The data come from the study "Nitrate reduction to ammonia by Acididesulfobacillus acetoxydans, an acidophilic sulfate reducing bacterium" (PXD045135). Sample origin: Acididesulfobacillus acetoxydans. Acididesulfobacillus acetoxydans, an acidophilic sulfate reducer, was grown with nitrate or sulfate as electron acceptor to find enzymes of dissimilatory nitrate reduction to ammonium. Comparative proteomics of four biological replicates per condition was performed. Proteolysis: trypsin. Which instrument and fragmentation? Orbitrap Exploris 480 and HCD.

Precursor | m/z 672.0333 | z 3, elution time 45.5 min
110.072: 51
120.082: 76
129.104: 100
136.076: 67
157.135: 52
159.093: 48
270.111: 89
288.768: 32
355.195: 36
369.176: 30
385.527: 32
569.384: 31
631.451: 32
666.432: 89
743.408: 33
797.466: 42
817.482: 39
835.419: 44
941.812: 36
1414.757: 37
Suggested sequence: GPDLPVWHMLAMPPALLR (prob. 60%)
Neutral mass: 2013.078 Da
Peak labels: 569.384 -> y5+ | 666.432 -> y6+ | 797.466 -> y7+ | 270.111 -> b3+ | 110.072 -> imm H | 159.093 -> imm W